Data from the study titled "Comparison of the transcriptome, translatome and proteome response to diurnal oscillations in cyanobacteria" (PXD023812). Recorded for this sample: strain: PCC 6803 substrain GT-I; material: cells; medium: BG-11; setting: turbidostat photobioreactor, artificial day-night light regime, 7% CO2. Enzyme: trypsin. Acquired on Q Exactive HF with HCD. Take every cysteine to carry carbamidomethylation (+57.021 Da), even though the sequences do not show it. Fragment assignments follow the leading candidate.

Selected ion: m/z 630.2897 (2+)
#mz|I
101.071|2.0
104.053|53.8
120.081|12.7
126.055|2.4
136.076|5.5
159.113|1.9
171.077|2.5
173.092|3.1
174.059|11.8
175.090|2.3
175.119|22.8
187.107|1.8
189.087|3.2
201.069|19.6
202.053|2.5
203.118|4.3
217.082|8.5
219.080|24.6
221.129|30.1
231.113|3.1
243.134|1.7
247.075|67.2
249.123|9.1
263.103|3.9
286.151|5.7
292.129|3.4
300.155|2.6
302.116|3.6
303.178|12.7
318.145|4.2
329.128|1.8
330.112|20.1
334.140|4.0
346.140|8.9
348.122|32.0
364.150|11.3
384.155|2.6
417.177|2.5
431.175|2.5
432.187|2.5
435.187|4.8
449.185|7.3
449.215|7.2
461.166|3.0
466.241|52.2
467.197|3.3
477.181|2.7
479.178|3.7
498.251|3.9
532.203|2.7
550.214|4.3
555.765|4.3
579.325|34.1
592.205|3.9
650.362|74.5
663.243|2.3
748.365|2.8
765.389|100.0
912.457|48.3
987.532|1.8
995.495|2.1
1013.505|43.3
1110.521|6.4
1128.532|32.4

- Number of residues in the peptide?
  10 residues.

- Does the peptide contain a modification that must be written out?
  No, there is none to report.

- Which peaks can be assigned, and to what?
  765.389 -> y6, 650.362 -> y5, 247.075 -> b2, 104.053 -> M immonium, 466.241 -> y3, 912.457 -> y7, 1013.505 -> y8, 579.325 -> y4, 1128.532 -> y9, 348.122 -> b3, 221.129 -> int. TF-CO, 219.080 -> a2, 175.119 -> y1, 330.112 -> b3-H2O, 120.081 -> F immonium, 303.178 -> y2, 364.150 -> int. DTF, 249.123 -> int. TF, 346.140 -> int. DTF-H2O, 217.082 -> int. DT, 449.215 -> y3-NH3, 1110.521 -> y9-H2O, 286.151 -> y2-NH3, 136.076 -> Y immonium, 435.187 -> int. TFDA, 555.765 -> y9-H2O^2, 334.140 -> int. FDA, 263.103 -> int. FD, 592.205 -> b5-H2O, 498.251 -> y8-H2O^2, 479.178 -> int. DTFD, 292.129 -> int. YQ, 189.087 -> int. DT-CO, 231.113 -> int. TF-H2O, 748.365 -> y6-NH3, 477.181 -> b4-H2O, 300.155 -> int. DAI, 663.243 -> b6-H2O, 995.495 -> y8-H2O, 101.071 -> Q immonium

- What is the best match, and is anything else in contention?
  MDTFDAIYQR, 0.99

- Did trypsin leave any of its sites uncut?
  No missed cleavages.

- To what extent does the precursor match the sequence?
  From the calculated m/z, 630.2899, an error of -0.3 ppm follows.